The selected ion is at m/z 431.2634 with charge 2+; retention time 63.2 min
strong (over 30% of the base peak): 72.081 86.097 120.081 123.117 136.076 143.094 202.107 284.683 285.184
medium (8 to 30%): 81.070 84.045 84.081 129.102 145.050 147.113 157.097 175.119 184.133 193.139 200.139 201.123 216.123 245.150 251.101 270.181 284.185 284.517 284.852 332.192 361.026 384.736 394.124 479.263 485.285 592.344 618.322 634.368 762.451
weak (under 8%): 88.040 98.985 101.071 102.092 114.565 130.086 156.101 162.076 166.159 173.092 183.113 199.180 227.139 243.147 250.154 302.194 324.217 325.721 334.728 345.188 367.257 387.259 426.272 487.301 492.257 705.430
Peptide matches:
* VGLLFGGAK | very strong, 99%
Monoisotopic mass: 860.5120 Da
Precursor mass error: +0.3 ppm
Cleavages seen: 6 of 8
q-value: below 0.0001
Protein: Hexokinase HKDC1 (Hkdc1, Q91W97)
Protein positions: 316-324
Neutral mass: 860.512 Da
Fragment annotation: 72.081 is Imm-V | 84.081 is Imm-K-NH3 | 86.097 is Imm-L/I | 120.081 is Imm-F | 129.102 is a2 | 130.086 is y1-NH3 | 147.113 is y1 | 157.097 is b2 | 200.139 is y2-H2O | 201.123 is y2-NH3 | 270.181 is b3 | 332.192 is y4 | 479.263 is y5 | 592.344 is y6 | 705.430 is y7 | 762.451 is y8

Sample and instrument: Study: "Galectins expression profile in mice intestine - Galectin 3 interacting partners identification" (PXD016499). Species of origin: Mus musculus. Recorded for this sample: strain: C57BL/6; material: jejunum enterocytes. Proteins were digested with trypsin. MS2 fragmentation method: HCD.